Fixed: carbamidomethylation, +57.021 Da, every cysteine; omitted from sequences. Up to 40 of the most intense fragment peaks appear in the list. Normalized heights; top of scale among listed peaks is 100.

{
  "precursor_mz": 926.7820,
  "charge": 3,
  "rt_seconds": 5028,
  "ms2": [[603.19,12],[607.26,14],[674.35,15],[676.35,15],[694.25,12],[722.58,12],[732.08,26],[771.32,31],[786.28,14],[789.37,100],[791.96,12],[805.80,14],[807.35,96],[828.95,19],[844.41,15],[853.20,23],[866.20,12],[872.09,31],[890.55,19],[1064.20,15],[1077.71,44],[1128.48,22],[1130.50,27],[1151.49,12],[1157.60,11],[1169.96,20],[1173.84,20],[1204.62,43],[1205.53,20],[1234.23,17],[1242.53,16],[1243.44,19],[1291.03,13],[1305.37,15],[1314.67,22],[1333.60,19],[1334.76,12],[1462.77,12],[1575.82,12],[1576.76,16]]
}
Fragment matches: y5-H2O = 607.26 | b6 = 674.35 | y6-NH3 = 771.32 | b20+++ = 786.28 | b21+++ = 828.95 | b15-H2O++ = 844.41 | b22+++ = 872.09 | b18++ = 1077.71 | b19++ = 1128.48 | y9 = 1130.50 | b21++ = 1242.53 | y21++ = 1291.03 | y11 = 1314.67
Match: PTISCDKEELYKALGREYTTQEF (prob. 99%)
Modifications: only the fixed ones
Precursor error: +0.8 ppm
Share of listed intensity explained: 31%
Cleavages seen: 9 of 22
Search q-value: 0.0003
From protein: Phenylalanine--tRNA ligase beta subunit (frs1, O42849)
Protein positions: 2-24
Species: Schizosaccharomyces pombe
Observed mass: 2777.324 Da
Order not fixed by the main ion series: P1-T2, I3-D6, K7-K12, A13-L14, G15-Y18

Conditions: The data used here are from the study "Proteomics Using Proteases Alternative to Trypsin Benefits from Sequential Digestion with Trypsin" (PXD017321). Source organism: Schizosaccharomyces pombe OY26. Recorded for this sample: strain: oy26; material: whole cell lysate; extract: in-gel digest with AspN. Digest: Asp-N. Data were collected with CID fragmentation on LTQ Orbitrap Elite. Fragment tolerance: 0.5 m/z.